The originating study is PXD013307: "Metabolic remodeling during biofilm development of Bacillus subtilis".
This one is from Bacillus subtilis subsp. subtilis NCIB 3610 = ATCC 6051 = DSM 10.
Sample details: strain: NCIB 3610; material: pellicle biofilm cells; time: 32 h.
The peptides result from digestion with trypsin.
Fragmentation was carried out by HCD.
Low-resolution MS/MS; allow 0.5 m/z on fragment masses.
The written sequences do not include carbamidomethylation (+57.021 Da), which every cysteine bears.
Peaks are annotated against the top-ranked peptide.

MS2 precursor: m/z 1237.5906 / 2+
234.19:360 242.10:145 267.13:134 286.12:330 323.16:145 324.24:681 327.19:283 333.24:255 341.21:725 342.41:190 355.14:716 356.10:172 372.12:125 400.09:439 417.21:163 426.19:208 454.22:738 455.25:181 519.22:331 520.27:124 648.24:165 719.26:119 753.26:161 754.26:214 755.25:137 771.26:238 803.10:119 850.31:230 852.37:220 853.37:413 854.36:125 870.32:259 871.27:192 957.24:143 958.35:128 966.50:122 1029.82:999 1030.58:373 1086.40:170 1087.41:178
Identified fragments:
1029.82,y19 2+
400.09,b5-NH3
853.37,b10-NH3
234.19,y2
519.22,y4
286.12,b4
870.32,b10
333.24,y3
771.26,b9
850.31,y7
852.37,b10-H2O
754.26,b9-NH3
648.24,y5
417.21,b5
753.26,b9-H2O
755.25,b9-NH3 isotope
854.36,b10-NH3 isotope
520.27,y4 isotope
803.10,y14 2+
719.26,y6
Best hit: GGNGMPSGLVPADKLDDMAEWVSK
P(correct): 0.99
Close rivals: none close
Modifications: none
Elemental formula: C106H168N28O36S2
Theoretical neutral mass: 2473.1617 Da
Matched intensity: 48%
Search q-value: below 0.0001
From protein: Cytochrome c-550 (cccA, P24469)
Species: Bacillus subtilis
Observed mass: 2473.167 Da
Order not shown by the fragments: G1-G4, P6-L9, P11-D17, S23-K24